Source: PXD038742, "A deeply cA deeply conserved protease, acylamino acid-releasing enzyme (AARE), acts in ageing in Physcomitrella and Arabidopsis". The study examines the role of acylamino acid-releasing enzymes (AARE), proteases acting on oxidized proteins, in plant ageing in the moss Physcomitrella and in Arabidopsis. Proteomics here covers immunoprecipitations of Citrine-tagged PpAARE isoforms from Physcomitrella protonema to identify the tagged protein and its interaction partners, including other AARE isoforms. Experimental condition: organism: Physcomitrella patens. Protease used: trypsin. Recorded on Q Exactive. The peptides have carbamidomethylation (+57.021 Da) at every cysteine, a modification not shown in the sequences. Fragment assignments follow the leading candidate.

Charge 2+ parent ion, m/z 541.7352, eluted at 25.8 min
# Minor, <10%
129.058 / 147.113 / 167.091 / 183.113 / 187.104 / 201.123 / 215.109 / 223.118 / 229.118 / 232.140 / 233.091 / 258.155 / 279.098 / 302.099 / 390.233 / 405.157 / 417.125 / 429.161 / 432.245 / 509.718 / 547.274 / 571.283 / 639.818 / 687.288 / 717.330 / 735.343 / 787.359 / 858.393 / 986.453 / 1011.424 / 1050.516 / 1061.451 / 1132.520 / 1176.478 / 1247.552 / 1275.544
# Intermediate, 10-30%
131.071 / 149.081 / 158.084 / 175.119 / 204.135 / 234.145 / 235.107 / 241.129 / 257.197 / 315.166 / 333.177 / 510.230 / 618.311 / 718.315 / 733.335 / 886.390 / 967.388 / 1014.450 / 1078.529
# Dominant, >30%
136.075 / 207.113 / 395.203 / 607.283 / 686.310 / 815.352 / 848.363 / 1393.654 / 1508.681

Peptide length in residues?
Peptide length = 10 residues.

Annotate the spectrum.
147.113 is y1, 204.135 is y2, 333.177 is y3, 432.245 is y4, 547.274 is y5, 618.311 is y6, 733.335 is y7, 848.363 is y8, 1011.424 is y9, 235.107 is b2, 315.166 is y3-H2O, 207.113 is a2, 302.099 is internal DDA, 417.125 is internal DDAD, 136.075 is immonium Y

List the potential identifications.
AYDDADVEGK 0.99
Likely interfering peptide: LDDVERDSSSQGVSK/3 at m/z 541.26, with 229.118 is b2, 234.145 is y2, 390.233 is y4, 1050.516 is y10, 1393.654 is y13, 1508.681 is y14